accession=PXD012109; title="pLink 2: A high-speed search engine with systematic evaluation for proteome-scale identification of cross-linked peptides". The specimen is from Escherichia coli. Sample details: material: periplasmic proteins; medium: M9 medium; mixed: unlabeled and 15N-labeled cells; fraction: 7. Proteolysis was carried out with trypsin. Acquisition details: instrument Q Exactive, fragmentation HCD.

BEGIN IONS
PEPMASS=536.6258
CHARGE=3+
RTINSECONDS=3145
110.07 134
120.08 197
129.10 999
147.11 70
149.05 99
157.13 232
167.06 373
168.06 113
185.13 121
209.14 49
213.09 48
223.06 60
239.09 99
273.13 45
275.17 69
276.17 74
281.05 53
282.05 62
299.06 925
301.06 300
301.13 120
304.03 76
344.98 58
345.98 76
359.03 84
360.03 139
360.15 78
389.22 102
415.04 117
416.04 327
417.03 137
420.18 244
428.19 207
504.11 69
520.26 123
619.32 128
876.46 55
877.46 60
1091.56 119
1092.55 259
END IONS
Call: LAGFKPDFIVMNGAK - very high, 99%
Modified residues: none; Formula: C75H118N18O19S; Calculated monoisotopic mass: 1606.8541 Da; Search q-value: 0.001; Protein match: Phosphoenolpyruvate carboxykinase (ATP) (pckA, Q8X733); Position in protein: 160-174; Taxon: Escherichia coli; Peptide ends: one end was not made by the enzyme
Annotation: 147.11 -> y1, 275.17 -> y3, 520.26 -> y5, 619.32 -> y6, 1091.56 -> y10, 185.13 -> b2, 389.22 -> b4, 876.46 -> b8, 129.10 -> y1-H2O, 157.13 -> a2, 120.08 -> immonium F, 877.46 -> b8 iso1